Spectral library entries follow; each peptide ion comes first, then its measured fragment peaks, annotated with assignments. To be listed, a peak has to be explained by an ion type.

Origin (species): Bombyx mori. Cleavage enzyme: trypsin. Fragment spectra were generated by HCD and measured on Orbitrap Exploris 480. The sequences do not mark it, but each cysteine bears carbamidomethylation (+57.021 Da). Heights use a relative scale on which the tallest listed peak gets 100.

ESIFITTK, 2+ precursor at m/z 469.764
102.055:16 = a(1), 120.081:100 = imm(F), 129.102:19 = y(1)-H2O, 130.086:12 = y(1)-NH3, 147.113:32 = y(1)
173.129:10 = internal SI-CO, 185.092:4 = internal TT-H2O, 187.144:2 = internal IT-CO, 189.088:13 = a(2), 197.129:4 = internal IT-H2O
199.072:16 = b(2)-H2O, 201.124:9 = internal SI, 203.104:4 = internal TT, 215.139:4 = internal IT, 217.082:9 = b(2)
230.150:8 = y(2)-H2O, 233.165:23 = internal IF-CO, 248.161:35 = y(2), 261.160:17 = internal IF, 305.185:5 = y(5)^2
312.156:11 = b(3)-H2O, 331.200:5 = y(3)-H2O, 344.197:3 = internal FIT-H2O, 348.194:3 = internal SIF, 349.209:74 = y(3)
362.210:4 = internal FIT, 444.281:4 = y(4)-H2O, 459.226:4 = b(4)-H2O, 462.294:39 = y(4), 591.350:4 = y(5)-H2O
609.362:66 = y(5), 722.445:11 = y(6), 809.478:5 = y(7)
How sure: 0.99

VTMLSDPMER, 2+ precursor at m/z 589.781
158.093:6 = y(1)-NH3, 173.129:33 = a(2), 175.120:35 = y(1), 183.113:35 = b(2)-H2O, 201.124:39 = b(2)
314.154:19 = b(3)-H2O, 515.227:9 = y(4)-NH3, 532.256:100 = y(4), 647.281:8 = y(5), 734.316:37 = y(6)
847.400:32 = y(7), 978.440:28 = y(8), 1079.484:10 = y(9)
How sure: 0.99